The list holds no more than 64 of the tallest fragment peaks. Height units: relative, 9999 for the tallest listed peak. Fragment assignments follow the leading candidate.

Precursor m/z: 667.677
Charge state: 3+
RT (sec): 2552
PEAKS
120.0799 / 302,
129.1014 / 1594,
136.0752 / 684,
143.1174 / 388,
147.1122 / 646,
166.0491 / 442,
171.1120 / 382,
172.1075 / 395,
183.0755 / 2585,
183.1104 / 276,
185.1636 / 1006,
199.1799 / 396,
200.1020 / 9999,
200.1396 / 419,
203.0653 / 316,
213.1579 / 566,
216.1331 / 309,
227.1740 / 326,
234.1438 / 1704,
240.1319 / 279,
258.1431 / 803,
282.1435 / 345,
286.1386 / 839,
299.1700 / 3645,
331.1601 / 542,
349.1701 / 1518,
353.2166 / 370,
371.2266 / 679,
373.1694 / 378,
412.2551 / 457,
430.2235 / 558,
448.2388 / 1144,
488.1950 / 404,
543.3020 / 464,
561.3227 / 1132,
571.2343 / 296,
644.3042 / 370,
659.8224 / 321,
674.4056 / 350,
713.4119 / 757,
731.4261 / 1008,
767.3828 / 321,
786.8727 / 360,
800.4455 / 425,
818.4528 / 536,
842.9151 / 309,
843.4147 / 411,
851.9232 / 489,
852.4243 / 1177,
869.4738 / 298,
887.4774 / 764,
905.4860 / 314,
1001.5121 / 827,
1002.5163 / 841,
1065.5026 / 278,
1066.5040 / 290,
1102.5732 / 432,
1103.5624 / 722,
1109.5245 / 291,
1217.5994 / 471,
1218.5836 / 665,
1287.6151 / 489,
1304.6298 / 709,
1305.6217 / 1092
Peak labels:
ion	m/z
y1	147.1122
y2	234.1438
y3	349.1701
y4	448.2388
y5	561.3227
y6	674.4056
y7	731.4261
y8	818.4528
y9	905.4860
y10	1002.5163
y11	1103.5624
y12	1218.5836
y13	1305.6217
y17²⁺	851.9232
b2	200.1020
b3	299.1700
b4	412.2551
y1-H2O	129.1014
y2-H2O	216.1331
y3-H2O	331.1601
y4-H2O	430.2235
y7-H2O	713.4119
y8-H2O	800.4455
y9-H2O	887.4774
y13-H2O²⁺	644.3042
y16-NH3²⁺	786.8727
y17-H2O²⁺	842.9151
y17-NH3²⁺	843.4147
b2-NH3	183.0755
b3-NH3	282.1435
a2	172.1075
internal GL-CO	143.1174
internal GL	171.1120
internal VL-CO	185.1636
internal LL-CO	199.1799
internal SD	203.0653
internal VL	213.1579
internal LL	227.1740
internal GLS-H2O	240.1319
internal GLS	258.1431
internal SGLL	371.2266
internal GLSD	373.1694
Sequence: AQVLNGLSDTN[-17.0265]SSGLLVDSK (70%)
Neutral mass: 2000.009 Da

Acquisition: The material is from Caenorhabditis elegans. Experimental condition: material: embryos; treatment: heat stress (26 °C); extract: GFP-Trap immunoprecipitation. The protein sample was treated with trypsin for digestion. The fragmentation method was HCD, and the measurements were made on Orbitrap Exploris 480.